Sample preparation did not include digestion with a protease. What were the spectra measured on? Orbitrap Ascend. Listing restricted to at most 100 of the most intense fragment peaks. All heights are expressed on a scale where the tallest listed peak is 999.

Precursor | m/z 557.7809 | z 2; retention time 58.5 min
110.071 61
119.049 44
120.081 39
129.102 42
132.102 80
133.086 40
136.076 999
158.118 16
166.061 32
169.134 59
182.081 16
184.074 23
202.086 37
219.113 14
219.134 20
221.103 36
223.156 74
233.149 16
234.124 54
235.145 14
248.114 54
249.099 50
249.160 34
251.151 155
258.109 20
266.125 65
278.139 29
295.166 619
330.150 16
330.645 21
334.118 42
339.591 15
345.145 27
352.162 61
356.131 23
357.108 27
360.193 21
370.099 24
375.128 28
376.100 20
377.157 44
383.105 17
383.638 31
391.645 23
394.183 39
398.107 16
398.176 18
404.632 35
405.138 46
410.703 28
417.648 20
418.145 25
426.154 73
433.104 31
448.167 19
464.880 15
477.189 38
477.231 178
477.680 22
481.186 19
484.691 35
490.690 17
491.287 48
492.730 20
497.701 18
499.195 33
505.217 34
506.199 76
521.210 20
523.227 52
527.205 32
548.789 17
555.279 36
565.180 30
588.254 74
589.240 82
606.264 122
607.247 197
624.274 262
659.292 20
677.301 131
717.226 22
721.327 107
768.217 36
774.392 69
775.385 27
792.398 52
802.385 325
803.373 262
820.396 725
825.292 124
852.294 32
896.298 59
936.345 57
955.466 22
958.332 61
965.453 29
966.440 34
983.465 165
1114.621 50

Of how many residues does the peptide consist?
Residues: 9.

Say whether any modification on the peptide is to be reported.
The answer is no.

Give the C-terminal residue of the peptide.
L/I (leucine or isoleucine).

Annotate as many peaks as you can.
mz,ion
110.071,immonium H
132.102,y1
136.076,immonium Y
248.114,b2-H2O
249.099,b2-NH3
258.109,internal QE
266.125,b2
295.166,y2
352.162,b6-H2O++
360.193,internal PVY
377.157,b3-NH3
394.183,b3
410.703,b7++
491.287,y4
505.217,b4-H2O
506.199,b4-NH3
523.227,b4
606.264,b5-H2O
607.247,b5-NH3
624.274,b5
721.327,b6
792.398,a7
802.385,b7-H2O
803.373,b7-NH3
820.396,b7
955.466,a8
965.453,b8-H2O
966.440,b8-NH3
983.465,b8

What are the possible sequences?
QHQETPVYL 0.99

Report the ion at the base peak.
m/z 136.076 = immonium Y; the immonium ion of tyrosine.

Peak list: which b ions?
b2, b3, b4, b5, b6, b7 and b8.

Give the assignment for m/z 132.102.
The m/z 132.102 peak is y1, meaning the last residue (L), charge 1+.